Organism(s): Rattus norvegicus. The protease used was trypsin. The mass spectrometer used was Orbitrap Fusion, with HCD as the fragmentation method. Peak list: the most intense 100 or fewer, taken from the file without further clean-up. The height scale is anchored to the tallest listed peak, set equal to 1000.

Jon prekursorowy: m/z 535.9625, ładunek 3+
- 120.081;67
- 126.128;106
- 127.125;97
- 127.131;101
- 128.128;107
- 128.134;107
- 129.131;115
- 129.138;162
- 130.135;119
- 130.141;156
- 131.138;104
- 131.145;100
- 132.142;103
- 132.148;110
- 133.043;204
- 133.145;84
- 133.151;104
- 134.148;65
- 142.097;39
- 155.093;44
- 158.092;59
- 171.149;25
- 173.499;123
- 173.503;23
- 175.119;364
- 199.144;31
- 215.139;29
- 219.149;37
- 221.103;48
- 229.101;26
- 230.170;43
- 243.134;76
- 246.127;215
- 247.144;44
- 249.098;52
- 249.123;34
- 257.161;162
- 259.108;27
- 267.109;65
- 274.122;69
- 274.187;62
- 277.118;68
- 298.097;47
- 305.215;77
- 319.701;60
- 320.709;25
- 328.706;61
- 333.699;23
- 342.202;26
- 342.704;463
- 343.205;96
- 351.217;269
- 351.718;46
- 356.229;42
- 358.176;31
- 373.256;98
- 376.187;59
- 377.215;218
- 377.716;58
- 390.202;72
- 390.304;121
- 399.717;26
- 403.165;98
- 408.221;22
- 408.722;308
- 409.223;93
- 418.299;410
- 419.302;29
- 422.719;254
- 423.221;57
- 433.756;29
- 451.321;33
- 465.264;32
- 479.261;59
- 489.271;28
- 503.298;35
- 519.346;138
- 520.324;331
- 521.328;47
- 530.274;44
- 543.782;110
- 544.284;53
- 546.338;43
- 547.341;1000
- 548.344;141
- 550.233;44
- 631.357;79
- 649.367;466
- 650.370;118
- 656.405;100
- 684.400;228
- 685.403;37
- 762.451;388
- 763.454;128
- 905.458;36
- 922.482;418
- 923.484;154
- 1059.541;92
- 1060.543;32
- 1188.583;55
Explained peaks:
175.119 y1
274.187 y2
373.256 y3
520.324 y4
649.367 y5
762.451 y6
922.482 y7
1059.541 y8
530.274 y8^2+
1188.583 y9
418.299 b1
547.341 b2
684.400 b3
342.704 b3^2+
422.719 b4^2+
479.261 b5^2+
543.782 b6^2+
158.092 y1-NH3
257.161 y2-NH3
356.229 y3-NH3
503.298 y4-NH3
631.357 y5-H2O
905.458 y7-NH3
333.699 b3-H2O^2+
390.304 a1
519.346 a2
656.405 a3
171.149 int. VV-CO
199.144 int. VV
215.139 int. IE-CO
219.149 int. FV-CO
243.134 int. IE
246.127 int. C(cam)I-CO
247.144 int. FV
249.098 int. EH-H2O
249.123 int. EF-CO
259.108 int. EF-H2O
267.109 int. EH
274.122 int. C(cam)I
277.118 int. EF
298.097 int. HC(cam)
358.176 int. EFV-H2O
376.187 int. EFV
390.202 int. IEF
403.165 int. C(cam)IE
489.271 int. IEFV
550.233 int. C(cam)IEF
120.081 F immonium
133.043 C(cam) immonium
305.215 intact tag
126.128 reporter
127.125 reporter
127.131 reporter
128.128 reporter
128.134 reporter
129.131 reporter
129.138 reporter
130.135 reporter
130.141 reporter
131.138 reporter
131.145 reporter
132.142 reporter
132.148 reporter
133.145 reporter
133.151 reporter
134.148 reporter
343.205 b3^2+ M+1
419.302 b1 M+1
423.221 b4^2+ M+1
521.328 y4 M+1
544.284 b6^2+ M+1
548.344 b2 M+1
650.370 y5 M+1
685.403 b3 M+1
763.454 y6 M+1
923.484 y7 M+1
1060.543 y8 M+1
What it could be:
1) (tmtpro)-LEHC(cam)IEFVVR (secure)
Mods: a TMTpro tag on the N-terminus and carbamidomethylation on C4
Chemical formula: C66[13C]7H117N17[15N]2O19S
Error: -0.8 ppm
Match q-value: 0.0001
Source protein: NT-3 growth factor receptor (Ntrk3, Q03351)
Position in protein: 317-326
Organism: Rattus norvegicus